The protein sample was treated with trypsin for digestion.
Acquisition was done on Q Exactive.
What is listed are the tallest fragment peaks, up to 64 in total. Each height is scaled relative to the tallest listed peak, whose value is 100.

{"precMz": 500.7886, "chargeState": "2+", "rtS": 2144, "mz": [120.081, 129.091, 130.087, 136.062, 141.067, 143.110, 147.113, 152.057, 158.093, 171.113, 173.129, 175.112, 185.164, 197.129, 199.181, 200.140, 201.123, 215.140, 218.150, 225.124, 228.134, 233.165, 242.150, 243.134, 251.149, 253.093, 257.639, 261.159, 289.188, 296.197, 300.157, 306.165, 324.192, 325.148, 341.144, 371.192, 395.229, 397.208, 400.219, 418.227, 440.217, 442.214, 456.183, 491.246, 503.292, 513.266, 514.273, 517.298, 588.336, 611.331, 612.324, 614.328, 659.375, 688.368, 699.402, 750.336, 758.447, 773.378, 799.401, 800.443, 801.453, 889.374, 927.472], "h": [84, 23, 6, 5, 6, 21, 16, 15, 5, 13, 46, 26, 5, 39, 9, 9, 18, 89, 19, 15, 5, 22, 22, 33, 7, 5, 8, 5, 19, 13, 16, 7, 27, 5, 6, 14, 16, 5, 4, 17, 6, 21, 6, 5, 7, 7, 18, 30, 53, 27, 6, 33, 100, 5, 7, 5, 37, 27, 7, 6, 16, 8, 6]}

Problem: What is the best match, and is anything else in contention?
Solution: ELVAAVEAAK
Confidence: very high

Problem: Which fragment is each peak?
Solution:
- y1-NH3, 130.087
- y1, 147.113
- int(VA), 171.113
- y2-H2O, 200.140
- y2-NH3, 201.123
- a2, 215.140
- y2, 218.150
- b2-H2O, 225.124
- int(VAA), 242.150
- b2, 243.134
- y3, 289.188
- int(AVE), 300.157
- b3-H2O, 324.192
- int(AAVE), 371.192
- b4-H2O, 395.229
- y4-H2O, 400.219
- y4, 418.227
- y5, 517.298
- y6, 588.336
- y7, 659.375
- y8, 758.447

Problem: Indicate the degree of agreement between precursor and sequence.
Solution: The error is +2.6 ppm, given a calculated m/z of 500.7873.

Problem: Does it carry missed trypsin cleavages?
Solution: The peptide contains none.

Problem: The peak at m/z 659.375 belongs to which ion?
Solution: The m/z 659.375 peak is y7, meaning the last 7 residues (AAVEAAK), charge 1+.

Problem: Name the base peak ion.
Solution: Peak m/z 659.375 -> y7: the last 7 residues (AAVEAAK), charge 1+.